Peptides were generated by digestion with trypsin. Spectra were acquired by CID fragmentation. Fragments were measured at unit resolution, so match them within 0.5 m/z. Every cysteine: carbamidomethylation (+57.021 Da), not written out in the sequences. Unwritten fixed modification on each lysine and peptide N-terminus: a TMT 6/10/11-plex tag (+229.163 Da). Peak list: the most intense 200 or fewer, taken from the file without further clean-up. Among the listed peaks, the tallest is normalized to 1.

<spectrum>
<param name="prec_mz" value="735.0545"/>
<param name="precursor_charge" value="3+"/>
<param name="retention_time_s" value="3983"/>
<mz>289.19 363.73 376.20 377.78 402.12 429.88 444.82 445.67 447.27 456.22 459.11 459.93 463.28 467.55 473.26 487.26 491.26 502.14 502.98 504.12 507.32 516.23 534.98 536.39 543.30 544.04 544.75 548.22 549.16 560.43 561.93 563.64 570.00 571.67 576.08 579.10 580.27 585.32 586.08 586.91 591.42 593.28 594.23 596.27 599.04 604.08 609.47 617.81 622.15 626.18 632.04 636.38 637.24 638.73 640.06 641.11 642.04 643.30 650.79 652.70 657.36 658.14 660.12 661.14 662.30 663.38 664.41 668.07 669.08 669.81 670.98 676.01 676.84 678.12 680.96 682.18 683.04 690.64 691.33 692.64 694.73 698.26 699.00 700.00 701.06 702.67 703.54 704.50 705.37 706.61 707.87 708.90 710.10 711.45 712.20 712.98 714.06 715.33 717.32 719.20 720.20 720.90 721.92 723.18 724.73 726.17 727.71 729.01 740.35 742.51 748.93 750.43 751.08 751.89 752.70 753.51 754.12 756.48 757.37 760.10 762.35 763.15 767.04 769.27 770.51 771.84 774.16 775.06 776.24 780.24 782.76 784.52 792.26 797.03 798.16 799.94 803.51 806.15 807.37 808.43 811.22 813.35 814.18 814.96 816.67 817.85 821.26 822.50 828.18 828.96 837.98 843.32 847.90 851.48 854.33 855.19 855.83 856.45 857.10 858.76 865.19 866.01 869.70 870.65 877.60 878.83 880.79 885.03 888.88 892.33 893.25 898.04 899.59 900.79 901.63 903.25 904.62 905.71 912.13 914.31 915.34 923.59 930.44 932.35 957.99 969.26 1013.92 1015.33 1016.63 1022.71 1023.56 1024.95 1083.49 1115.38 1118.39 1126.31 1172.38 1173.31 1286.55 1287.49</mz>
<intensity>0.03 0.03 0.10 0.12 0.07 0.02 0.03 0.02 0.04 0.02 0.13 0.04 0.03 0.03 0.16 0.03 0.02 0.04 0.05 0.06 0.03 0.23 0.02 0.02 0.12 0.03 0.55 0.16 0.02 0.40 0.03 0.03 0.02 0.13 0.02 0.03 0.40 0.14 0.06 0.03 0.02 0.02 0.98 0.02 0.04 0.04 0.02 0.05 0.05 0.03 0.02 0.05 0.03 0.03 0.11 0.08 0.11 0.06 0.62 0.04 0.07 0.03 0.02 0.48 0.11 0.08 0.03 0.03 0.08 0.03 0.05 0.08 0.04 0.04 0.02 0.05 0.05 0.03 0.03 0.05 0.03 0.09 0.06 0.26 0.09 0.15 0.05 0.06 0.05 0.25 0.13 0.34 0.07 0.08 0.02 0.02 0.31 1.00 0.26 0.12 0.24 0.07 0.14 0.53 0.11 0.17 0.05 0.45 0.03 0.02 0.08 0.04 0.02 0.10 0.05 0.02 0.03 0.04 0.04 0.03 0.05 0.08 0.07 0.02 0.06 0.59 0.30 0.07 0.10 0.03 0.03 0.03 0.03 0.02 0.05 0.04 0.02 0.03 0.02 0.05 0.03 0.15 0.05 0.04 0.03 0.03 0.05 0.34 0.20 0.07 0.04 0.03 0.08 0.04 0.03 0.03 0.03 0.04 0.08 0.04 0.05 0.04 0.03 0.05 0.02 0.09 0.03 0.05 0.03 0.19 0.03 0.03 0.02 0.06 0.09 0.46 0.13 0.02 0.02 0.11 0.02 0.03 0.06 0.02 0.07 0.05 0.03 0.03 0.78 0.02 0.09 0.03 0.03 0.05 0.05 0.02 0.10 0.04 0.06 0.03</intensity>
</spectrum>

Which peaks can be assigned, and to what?
y3 +LNR: 402.12
y4 +A: 473.26
y5 +S: 560.43
y6 +T: 661.14
y7 +I: 774.16
y8 +E: 903.25
y9 +L: 1016.63
y11 +GV: 1172.38
b3 +CLH: 640.06
b4^2 +N: 377.78
b5^2 +Y: 459.11
b6^2 +N: 516.23
b7^2 +G: 544.75
b8^2 +V: 594.23
b9^2 +L: 650.79
b10^2 +E: 715.33
b11^2 +I: 771.84
b12^2 +T: 822.50
b14^2 +SA: 901.63
b8-18^2: 585.32
b12-18^2: 813.35
b14-18^2: 892.33
parent-18^3: 729.01
y6 M+1: 662.30
y7 M+1: 775.06
y11 M+1: 1173.31

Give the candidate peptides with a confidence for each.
{"CLHNYNGVLEITSALNR": "confident"}